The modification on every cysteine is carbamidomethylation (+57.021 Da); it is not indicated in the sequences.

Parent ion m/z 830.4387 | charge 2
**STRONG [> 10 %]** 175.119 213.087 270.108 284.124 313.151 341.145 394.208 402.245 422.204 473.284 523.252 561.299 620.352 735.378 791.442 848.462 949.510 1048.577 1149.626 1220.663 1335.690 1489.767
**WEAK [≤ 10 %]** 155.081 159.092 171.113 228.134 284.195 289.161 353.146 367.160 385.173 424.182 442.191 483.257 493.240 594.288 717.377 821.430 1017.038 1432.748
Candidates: {"GIGPDATVTLDFALNR": "confident"}
Molecular formula: C73H118N20O24
Calculated monoisotopic mass: 1658.8628 Da
Error: +0.0 ppm
Explained intensity: 81%
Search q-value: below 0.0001
From protein: Adenylosuccinate lyase (purB, Q5LR27)
Protein's organism: Ruegeria pomeroyi
Neutral mass: 1658.863 Da
Fragment annotation:
175.119 → y1
289.161 → y2
402.245 → y3
473.284 → y4
620.352 → y5
735.378 → y6
848.462 → y7
949.510 → y8
1048.577 → y9
1149.626 → y10
1220.663 → y11
1335.690 → y12
1432.748 → y13
1489.767 → y14
171.113 → b2
228.134 → b3
422.204 → b5-H2O
493.240 → b6-H2O
594.288 → b7-H2O
821.430 → parent-H2O²⁺
155.081 → int GP
213.087 → int PD
270.108 → int GPD
284.124 → int PDA
341.145 → int GPDA
385.173 → int PDAT

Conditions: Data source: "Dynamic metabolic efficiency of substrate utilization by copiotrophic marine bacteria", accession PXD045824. The study covers Alteromonas macleodii and Ruegeria pomeroyi DSS-3. Recorded for this sample: strain: DSS-3; material: cells; medium: acetate. The protease here was trypsin. Analysis was carried out on Orbitrap Fusion.